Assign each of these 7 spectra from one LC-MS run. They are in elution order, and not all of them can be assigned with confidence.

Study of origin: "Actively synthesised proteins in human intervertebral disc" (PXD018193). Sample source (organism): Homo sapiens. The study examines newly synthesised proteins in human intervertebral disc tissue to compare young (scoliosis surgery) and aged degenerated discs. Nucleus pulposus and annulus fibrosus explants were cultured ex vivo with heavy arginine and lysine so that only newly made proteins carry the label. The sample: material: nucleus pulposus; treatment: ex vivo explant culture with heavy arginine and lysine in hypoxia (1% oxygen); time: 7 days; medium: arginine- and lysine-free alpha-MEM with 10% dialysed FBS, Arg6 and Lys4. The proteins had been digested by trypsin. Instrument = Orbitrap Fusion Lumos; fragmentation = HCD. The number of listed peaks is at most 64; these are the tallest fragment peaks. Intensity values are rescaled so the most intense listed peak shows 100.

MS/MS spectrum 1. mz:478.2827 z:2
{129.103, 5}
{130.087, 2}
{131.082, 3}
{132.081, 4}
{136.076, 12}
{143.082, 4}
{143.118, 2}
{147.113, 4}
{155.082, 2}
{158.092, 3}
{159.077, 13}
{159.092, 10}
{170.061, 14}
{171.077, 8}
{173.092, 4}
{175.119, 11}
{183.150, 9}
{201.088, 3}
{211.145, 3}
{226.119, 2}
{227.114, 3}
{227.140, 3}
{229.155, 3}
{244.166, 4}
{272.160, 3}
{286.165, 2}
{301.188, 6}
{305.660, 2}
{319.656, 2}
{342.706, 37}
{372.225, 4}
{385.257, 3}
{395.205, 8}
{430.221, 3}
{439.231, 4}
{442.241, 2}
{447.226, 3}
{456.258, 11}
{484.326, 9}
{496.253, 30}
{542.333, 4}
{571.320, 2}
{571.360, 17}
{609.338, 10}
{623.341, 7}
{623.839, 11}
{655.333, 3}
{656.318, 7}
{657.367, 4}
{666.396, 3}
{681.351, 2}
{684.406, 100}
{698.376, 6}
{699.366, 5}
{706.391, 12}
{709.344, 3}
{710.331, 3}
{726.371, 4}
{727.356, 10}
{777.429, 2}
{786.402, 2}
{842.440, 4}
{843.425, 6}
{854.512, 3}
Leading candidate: [Carbamyl]-VTVEVIPR
Confidence in the match: low, 60%
Other possibilities: something else - low, 40%
Assignments: 175.119 y1 +R, 385.257 y3 +IP, 484.326 y4 +V, 143.082 b1 +[Carbamyl]-V, 158.092 y1-NH3, 226.119 b2-H2O

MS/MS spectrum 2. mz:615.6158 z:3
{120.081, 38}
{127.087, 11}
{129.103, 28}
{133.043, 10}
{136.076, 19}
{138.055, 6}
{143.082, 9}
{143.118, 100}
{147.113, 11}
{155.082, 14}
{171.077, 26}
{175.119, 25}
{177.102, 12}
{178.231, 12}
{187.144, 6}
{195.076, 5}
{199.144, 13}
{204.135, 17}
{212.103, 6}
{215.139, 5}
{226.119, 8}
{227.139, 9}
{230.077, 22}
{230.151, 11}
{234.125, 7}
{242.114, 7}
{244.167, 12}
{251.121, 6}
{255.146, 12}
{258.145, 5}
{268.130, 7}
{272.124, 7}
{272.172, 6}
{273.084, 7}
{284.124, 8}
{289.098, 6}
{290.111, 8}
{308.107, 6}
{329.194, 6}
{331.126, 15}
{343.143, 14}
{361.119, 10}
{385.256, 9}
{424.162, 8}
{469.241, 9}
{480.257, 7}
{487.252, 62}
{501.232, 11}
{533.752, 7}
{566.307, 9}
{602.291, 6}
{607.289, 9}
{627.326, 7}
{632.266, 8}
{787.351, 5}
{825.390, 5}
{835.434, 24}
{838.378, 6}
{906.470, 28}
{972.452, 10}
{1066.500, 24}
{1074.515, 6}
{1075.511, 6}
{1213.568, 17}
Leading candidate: [Carbamidomethyl]-ITDNMFC[Carbamidomethyl]AGYKPGEGK
Confidence in the match: low, 55%
Other possibilities: ITD[Carbamidomethyl]NMFC[Carbamidomethyl]AGYKPGEGK - very low, 10%; something else - very low, 35%
Assignments (first sequence): 147.113 y1 +K, 204.135 y2 +G, 487.252 y5 +PGE, 835.434 y8 +GYK, 906.470 y9 +A, 1066.500 y10 +C[Carbamidomethyl], 533.752 y10++, 1213.568 y11 +F, 607.289 y11++, 787.351 y14++ +DNM, 501.232 b4, 129.103 y1-H2O, 469.241 y5-H2O, 143.118 a1, 244.167 a2, 127.087 internal PG-CO, 155.082 internal PG, 230.077 internal DN, 284.124 internal PGE, 289.098 internal C[Carbamidomethyl]AG, 308.107 internal FC[Carbamidomethyl], 331.126 internal TDN, 361.119 internal DNM, 120.081 imm. F, 133.043 imm. C(cam), 136.076 imm. Y

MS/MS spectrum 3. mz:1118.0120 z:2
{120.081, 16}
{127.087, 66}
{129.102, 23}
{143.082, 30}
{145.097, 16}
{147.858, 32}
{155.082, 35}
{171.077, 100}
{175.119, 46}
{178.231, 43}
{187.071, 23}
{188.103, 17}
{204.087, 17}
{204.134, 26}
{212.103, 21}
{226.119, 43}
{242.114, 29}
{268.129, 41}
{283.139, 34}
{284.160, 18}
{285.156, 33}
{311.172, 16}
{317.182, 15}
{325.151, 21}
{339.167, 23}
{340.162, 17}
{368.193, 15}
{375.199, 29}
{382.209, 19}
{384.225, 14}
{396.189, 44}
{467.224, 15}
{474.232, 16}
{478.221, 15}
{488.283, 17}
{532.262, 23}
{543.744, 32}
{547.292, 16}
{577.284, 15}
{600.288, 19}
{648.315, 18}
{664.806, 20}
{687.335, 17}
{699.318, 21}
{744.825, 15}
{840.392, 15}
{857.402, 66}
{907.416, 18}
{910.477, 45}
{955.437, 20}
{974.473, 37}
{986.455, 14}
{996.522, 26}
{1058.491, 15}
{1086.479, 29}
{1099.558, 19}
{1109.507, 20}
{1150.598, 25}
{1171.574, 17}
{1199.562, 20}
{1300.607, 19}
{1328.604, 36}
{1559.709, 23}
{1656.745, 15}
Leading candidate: RPH[Carbamidomethyl]ETGGYMLEC[Carbamidomethyl]VC[Carbamidomethyl]LGNGK
Confidence in the match: low, 55%
Other possibilities: RPHE[Carbamidomethyl]TGGYMLEC[Carbamidomethyl]VC[Carbamidomethyl]LGNGK - very low, 10%; something else - very low, 35%
Assignments (first sequence): 204.134 y2 +GK, 375.199 y4 +GN, 488.283 y5 +L, 648.315 y6 +C[Carbamidomethyl], 907.416 y8 +C[Carbamidomethyl]V, 577.284 b4, 955.437 b8, 1086.479 b9 +M, 543.744 b9++, 1199.562 b10 +L, 600.288 b10++, 1328.604 b11 +E, 664.806 b11++, 744.825 b12++ +C[Carbamidomethyl], 129.102 y1-H2O, 1058.491 a9, 1171.574 a10, 1300.607 a11, 1109.507 prec-NH3++, 285.156 internal LGN

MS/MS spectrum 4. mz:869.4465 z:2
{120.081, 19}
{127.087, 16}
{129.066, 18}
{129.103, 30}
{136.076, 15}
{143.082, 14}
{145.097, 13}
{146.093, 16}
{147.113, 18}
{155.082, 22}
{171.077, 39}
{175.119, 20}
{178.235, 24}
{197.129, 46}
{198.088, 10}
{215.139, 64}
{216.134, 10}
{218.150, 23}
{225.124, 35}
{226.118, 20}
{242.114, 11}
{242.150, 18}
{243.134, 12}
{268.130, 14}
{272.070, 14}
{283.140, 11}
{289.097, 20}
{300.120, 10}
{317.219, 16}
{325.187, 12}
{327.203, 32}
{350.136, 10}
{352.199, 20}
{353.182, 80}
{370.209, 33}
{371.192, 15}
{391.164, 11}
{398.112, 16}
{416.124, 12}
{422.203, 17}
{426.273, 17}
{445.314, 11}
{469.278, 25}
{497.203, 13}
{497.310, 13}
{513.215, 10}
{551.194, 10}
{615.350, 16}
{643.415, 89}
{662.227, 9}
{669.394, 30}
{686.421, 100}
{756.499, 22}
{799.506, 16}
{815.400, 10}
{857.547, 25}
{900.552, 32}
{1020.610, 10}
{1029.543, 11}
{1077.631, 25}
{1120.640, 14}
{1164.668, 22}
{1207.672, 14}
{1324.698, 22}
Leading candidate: no confident match

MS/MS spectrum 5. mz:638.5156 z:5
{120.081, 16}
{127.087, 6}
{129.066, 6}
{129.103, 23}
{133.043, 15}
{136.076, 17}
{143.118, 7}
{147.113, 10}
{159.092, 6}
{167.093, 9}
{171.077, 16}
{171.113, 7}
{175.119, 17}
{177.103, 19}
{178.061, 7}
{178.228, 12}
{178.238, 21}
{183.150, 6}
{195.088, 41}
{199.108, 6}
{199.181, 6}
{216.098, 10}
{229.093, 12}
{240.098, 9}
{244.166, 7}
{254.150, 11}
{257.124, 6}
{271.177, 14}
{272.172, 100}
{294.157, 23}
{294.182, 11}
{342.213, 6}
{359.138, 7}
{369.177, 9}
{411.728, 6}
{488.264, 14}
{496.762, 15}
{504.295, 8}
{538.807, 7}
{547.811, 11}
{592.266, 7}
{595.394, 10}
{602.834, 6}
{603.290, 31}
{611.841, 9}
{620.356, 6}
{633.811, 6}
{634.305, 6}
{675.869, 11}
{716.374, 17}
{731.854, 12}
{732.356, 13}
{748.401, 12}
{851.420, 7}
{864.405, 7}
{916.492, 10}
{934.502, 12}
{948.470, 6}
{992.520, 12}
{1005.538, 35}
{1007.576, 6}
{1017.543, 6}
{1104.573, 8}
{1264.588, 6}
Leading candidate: GHVLFRPTVSQQQSC[Carbamidomethyl]PTC[Carbamidomethyl]STSLLN[Deamidated]GHFK as its M+1 isotope
Confidence in the match: fairly high, 90%
Other possibilities: none in contention
PTMs: carbamidomethylation on C15, carbamidomethylation on C18 and deamidation on N24
Share of listed intensity explained: 40%
Source protein: Inter-alpha-trypsin inhibitor heavy chain H1 (ITIH1, P19827)
Assignments: 147.113 y1 +K, 294.182 y2 +F, 488.264 y4 +GH, 603.290 y5 +N[Deamidated], 716.374 y6 +L, 916.492 y8 +SL, 1017.543 y9 +T, 1104.573 y10 +S, 1264.588 y11 +C[Carbamidomethyl], 731.854 y13++ +PT, 195.088 b2 +GH, 294.157 b3 +V, 1007.576 b9, 504.295 b9++, 547.811 b10++ +S, 611.841 b11++ +Q, 675.869 b12++ +Q, 129.103 y1-H2O, 538.807 b10-H2O++, 602.834 b11-H2O++, 167.093 a2, 359.138 internal C[Carbamidomethyl]PT, 120.081 imm. F, 133.043 imm. C(cam), 732.356 y13++ iso1

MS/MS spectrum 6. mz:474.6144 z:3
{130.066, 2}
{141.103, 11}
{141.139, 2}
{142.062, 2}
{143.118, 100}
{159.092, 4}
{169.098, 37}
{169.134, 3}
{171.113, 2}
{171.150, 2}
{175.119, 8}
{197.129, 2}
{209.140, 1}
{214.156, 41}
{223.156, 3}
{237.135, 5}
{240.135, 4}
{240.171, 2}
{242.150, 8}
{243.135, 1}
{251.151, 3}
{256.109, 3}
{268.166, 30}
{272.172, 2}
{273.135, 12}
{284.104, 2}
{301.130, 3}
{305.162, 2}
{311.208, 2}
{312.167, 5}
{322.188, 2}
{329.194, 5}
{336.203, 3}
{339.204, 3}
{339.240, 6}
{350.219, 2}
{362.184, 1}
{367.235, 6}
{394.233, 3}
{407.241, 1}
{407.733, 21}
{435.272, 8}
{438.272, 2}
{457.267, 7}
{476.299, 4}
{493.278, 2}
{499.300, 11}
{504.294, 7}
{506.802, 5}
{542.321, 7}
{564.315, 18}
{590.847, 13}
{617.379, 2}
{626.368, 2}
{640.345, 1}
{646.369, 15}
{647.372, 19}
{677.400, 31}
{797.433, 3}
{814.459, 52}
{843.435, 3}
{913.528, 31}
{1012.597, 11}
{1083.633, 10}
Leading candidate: [Carbamidomethyl]-IAPAVVHIELFR
Confidence in the match: fairly high, 85%
Other possibilities: something else - very low, 15%
PTMs: carbamidomethylation on the N-terminus
Precursor mass error: +1.6 ppm
Share of listed intensity explained: 82%
Source protein: Serine protease HTRA1 (HTRA1, Q92743)
Assignments: 175.119 y1 +R, 322.188 y2 +F, 435.272 y3 +L, 564.315 y4 +E, 677.400 y5 +I, 814.459 y6 +H, 407.733 y6++, 913.528 y7 +V, 457.267 y7++, 1012.597 y8 +V, 506.802 y8++, 1083.633 y9 +A, 542.321 y9++, 590.847 y10++ +P, 394.233 y10+++, 626.368 y11++ +A, 171.113 b1 +[Carbamidomethyl]-I, 242.150 b2 +A, 339.204 b3 +P, 305.162 y2-NH3, 797.433 y6-NH3, 143.118 a1, 214.156 a2, 311.208 a3, 141.103 internal AP-CO, 169.098 internal AP, 209.140 internal VH-CO, 223.156 internal HI-CO, 237.135 internal VH, 240.135 internal APA, 243.135 internal IE, 251.151 internal HI, 268.166 internal PAV, 336.203 internal VVH, 350.219 internal VHI, 367.235 internal PAVV, 407.241 internal AVVH, 493.278 internal HIEL, 504.294 internal PAVVH, 617.379 internal PAVVHI

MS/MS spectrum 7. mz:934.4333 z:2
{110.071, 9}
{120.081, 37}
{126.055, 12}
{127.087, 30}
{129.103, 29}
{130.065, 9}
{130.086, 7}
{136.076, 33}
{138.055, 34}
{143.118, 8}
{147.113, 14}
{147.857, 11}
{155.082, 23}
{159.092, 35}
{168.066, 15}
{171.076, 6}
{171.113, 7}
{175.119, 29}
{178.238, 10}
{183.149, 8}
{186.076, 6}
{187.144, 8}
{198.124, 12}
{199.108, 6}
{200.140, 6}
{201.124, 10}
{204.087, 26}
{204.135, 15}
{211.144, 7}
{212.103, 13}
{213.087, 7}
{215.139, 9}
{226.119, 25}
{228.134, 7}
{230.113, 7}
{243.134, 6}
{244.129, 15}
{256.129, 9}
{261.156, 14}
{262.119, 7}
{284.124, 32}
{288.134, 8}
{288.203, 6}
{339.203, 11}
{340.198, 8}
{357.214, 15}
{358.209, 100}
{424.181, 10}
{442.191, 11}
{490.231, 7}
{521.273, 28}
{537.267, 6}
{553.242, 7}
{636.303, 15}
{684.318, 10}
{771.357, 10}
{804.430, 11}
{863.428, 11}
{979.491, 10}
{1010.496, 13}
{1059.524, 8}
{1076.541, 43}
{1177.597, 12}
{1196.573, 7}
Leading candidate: PGEWTTWFNIDYPGGK
Confidence in the match: high, 99%
Other possibilities: none in contention
PTMs: none
Precursor mass error: -3.0 ppm
Share of listed intensity explained: 54%
Source protein: Cartilage intermediate layer protein 1 (CILP, O75339)
Cleavage: one end was not made by the enzyme
Assignments: 147.113 y1 +K, 204.135 y2 +G, 261.156 y3 +G, 358.209 y4 +P, 521.273 y5 +Y, 636.303 y6 +D, 863.428 y8 +NI, 1010.496 y9 +F, 1196.573 y10 +W, 155.082 b2 +PG, 284.124 b3 +E, 129.103 y1-H2O, 130.086 y1-NH3, 244.129 y3-NH3, 340.198 y4-H2O, 553.242 b5-H2O, 127.087 a2, 256.129 a3, 200.140 internal NI-CO, 212.103 internal PGG, 228.134 internal NI, 262.119 internal FN, 288.134 internal WT, 490.231 internal FNID, 120.081 imm. F, 136.076 imm. Y, 159.092 imm. W